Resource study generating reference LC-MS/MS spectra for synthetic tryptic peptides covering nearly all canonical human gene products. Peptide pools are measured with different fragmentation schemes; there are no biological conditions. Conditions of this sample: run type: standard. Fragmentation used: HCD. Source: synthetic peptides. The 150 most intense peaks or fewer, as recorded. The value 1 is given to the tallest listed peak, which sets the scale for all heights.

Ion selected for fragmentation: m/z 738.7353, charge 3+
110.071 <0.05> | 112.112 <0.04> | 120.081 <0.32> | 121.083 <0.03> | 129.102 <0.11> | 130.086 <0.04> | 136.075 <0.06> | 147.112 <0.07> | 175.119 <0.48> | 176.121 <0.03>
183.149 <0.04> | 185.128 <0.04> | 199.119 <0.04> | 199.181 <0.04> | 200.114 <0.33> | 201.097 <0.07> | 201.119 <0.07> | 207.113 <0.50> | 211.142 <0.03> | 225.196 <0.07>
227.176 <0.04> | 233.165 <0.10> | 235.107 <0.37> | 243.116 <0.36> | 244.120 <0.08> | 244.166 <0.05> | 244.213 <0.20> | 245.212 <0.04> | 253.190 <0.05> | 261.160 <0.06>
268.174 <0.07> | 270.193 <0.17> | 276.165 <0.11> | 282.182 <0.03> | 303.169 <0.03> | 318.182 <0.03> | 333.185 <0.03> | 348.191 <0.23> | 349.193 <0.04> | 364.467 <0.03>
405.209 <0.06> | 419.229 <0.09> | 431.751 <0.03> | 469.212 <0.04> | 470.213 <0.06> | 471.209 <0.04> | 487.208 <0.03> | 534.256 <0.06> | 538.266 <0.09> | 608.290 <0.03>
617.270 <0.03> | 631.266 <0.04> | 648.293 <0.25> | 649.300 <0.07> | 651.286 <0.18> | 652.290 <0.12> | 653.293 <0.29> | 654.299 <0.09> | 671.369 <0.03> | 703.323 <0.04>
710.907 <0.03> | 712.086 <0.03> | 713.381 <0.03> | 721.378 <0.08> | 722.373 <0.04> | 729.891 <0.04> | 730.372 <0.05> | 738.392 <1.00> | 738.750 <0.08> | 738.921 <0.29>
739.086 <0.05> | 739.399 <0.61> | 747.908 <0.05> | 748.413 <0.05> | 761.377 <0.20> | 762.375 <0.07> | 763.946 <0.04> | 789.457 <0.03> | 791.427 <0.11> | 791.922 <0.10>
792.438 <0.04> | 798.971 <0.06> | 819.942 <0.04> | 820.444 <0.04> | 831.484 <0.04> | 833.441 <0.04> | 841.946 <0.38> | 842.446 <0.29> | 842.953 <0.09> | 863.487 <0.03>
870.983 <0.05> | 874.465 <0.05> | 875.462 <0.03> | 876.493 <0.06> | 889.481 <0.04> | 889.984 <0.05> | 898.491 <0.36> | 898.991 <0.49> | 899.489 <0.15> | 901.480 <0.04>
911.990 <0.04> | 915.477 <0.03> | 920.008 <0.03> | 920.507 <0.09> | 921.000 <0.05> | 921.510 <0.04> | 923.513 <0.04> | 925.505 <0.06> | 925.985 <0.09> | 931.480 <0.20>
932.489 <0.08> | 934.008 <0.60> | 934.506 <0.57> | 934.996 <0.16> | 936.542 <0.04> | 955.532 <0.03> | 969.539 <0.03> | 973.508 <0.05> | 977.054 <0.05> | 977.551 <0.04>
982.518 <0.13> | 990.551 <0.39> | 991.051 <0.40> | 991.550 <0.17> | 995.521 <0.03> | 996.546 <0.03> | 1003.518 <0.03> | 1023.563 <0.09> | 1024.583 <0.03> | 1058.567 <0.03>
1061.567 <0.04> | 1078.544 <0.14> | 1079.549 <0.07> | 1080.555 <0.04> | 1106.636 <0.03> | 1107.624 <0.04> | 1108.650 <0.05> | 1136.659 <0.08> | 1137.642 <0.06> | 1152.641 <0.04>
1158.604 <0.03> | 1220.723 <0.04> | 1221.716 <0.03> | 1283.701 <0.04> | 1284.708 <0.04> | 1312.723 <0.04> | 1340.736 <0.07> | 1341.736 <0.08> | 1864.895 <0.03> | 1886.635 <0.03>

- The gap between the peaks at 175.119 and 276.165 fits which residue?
  Gap 101.046: threonine (T), residue mass 101.048.

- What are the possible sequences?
  SFLALTSRFLFGLLNEETR (very high, 99%)

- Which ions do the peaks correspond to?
  934.008 is y16++, 934.506 is y16++ isotope, 207.113 is a2, 898.991 is y15++ isotope, 175.119 is y1, 991.051 is y17++ isotope, 990.551 is y17++, 841.946 is y14++, 235.107 is b2, 898.491 is y15++, 120.081 is imm. F, 842.446 is y14++ isotope, 648.293 is y5, 348.191 is b3, 761.377 is y6, 931.480 is y8, 991.550 is y17++ 2nd isotope, 899.489 is y15++ 2nd isotope, 1078.544 is y9, 276.165 is y2, 791.427 is y13++, 791.922 is y13++ isotope, 233.165 is FL-CO internal, 1023.563 is b9, 419.229 is b4, 842.953 is y14++ 2nd isotope, 932.489 is y8 isotope, 1341.736 is b12 isotope, 1136.659 is b10, 1340.736 is b12, 649.300 is y5 isotope, 1079.549 is y9 isotope, 762.375 is y6 isotope, 925.505 is y16-NH3++, 405.209 is y3, 876.493 is b8, 534.256 is y4, 261.160 is FL internal, 1108.650 is a10, 748.413 is y12++ isotope, 747.908 is y12++, 889.984 is y15-NH3++, 874.465 is y7, 227.176 is LL internal, 1284.708 is b11 isotope, 833.441 is y14-NH3++, 349.193 is b3 isotope, 199.181 is LL-CO internal, 889.481 is y15-H2O++, 185.128 is LA internal, 1283.701 is b11, 1080.555 is y9 2nd isotope, 631.266 is y5-NH3, 176.121 is y1 isotope, 121.083 is imm. F isotope, 875.462 is y7 isotope, 318.182 is LFG internal

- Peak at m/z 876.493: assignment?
  That's b8 at m/z 876.493, in other words the first 8 residues (SFLALTSR), charge 1+.

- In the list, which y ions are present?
  y1, y2, y3, y4, y5, y6, y7, y8, y9, y12, y13, y14, y15, y16 and y17.

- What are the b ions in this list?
  b2, b3, b4, b8, b9, b10, b11 and b12.

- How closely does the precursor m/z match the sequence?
  The calculated m/z equals 738.7354; accordingly, the error equals -0.2 ppm.